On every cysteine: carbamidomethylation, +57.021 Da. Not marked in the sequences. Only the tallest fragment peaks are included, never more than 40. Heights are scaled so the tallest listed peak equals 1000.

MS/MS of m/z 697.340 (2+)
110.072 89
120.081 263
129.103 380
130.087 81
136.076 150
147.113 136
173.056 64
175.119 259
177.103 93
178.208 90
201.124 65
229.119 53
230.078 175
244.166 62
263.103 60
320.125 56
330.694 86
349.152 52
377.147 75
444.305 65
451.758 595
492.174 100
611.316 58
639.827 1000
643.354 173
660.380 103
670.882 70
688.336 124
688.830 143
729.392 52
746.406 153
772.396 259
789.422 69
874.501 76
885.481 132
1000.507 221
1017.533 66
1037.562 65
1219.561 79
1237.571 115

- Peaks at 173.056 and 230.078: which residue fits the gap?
  They sit 57.022 apart, and that matches glycine (G) (residue mass 57.021).

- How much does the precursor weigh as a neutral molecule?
  1392.665 Da, where the mass equals 2 times (m/z − 1.00728).

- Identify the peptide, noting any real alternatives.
  N[Deamidated]GGFDLESEIRR
Assignment confidence: secure, 99%

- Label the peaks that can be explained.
  175.12 (y(1)) | 444.31 (y(3)) | 660.38 (y(5)) | 789.42 (y(6)) | 451.76 (y(7)^2) | 1017.53 (y(8)) | 611.32 (y(10)^2) | 639.83 (y(11)^2) | 173.06 (b(2)) | 230.08 (b(3)) | 377.15 (b(4)) | 492.17 (b(5)) | 1219.56 (b(11)) | 643.35 (y(5)-17) | 772.40 (y(6)-17) | 885.48 (y(7)-17) | 1000.51 (y(8)-17) | 349.15 (a(4)) | 688.34 (parent-18^2) | 688.83 (parent-17^2) | 201.12 (internal-DL-28) | 229.12 (internal-DL) | 263.10 (internal-FD) | 320.13 (internal-GFD) | 120.08 (imm. F)